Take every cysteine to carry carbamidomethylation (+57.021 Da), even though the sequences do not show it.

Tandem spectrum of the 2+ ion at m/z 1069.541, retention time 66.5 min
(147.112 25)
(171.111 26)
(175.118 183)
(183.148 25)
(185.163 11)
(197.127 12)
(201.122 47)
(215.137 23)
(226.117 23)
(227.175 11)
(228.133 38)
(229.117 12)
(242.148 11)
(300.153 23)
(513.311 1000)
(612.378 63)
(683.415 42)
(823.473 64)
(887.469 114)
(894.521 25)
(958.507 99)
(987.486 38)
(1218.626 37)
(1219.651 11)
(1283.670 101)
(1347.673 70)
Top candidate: GITSGFDIEM[Oxidation]LAGM[Oxidation]AVPLQR
Conf.: probable, 90%
Modified residues: oxidation on M10 and oxidation on M14; Chemical formula: C92H152N24O30S2; Share of listed intensity explained: 89%; Backbone bonds with an ion: 9 of 19; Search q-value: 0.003; Observed mass: 2137.067 Da
Explained peaks:
513.31,y4
175.12,y1
887.47,y8
1283.67,y12-64
958.51,y9
1347.67,y12
823.47,y8-64
612.38,y5
201.12,internal DI-28
683.42,y6
1218.63,y11
171.11,b2
215.14,internal IT
229.12,internal DI
197.13,internal VP
242.15,internal LQ

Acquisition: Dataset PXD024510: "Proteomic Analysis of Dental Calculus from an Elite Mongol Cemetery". Protein cleavage by trypsin. The mass spectrometer used for acquisition was Q Exactive.